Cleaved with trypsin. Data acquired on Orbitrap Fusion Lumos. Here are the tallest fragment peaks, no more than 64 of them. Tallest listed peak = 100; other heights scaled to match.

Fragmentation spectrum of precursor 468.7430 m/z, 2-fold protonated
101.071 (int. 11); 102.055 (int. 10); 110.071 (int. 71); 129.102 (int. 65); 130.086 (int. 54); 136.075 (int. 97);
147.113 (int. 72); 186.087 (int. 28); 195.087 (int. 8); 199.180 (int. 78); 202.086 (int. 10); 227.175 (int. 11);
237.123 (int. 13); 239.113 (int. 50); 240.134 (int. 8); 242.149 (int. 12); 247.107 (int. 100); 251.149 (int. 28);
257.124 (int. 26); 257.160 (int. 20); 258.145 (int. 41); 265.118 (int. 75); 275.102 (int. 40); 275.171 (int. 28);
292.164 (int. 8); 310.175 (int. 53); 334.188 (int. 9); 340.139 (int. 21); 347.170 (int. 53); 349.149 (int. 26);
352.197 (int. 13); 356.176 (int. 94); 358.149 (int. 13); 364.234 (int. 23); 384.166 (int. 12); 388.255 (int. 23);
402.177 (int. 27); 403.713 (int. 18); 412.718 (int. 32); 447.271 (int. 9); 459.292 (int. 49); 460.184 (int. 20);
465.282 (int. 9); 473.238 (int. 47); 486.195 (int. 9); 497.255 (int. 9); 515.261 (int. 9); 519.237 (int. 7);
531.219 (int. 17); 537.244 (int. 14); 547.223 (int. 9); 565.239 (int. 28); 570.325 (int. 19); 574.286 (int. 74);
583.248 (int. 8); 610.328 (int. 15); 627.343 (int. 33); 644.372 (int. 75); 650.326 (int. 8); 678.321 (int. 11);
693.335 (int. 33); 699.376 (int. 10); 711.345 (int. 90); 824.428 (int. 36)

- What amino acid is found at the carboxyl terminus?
  K = lysine.

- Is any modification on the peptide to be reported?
  No, nothing to report.

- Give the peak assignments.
  Q immonium at 101.071, a1 at 102.055, y1-H2O at 129.102, y1-NH3 at 130.086, Y immonium at 136.075, y1 at 147.113, int. GQA at 257.124, y2-H2O at 257.160, y2-NH3 at 258.145, a2 at 265.118, b2-H2O at 275.102, y2 at 275.171, int. YGQ at 349.149, y3 at 388.255, y4 at 459.292, b4-H2O at 460.184, b5-H2O at 531.219, y5-NH3 at 570.325, y6-NH3 at 627.343, y6 at 644.372

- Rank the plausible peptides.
  EYGQALQK (confidence 99%)

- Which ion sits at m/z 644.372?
  The ion y6 gives the peak at m/z 644.372; it corresponds to the last 6 residues (GQALQK), charge 1+.

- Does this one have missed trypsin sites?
  No site was missed.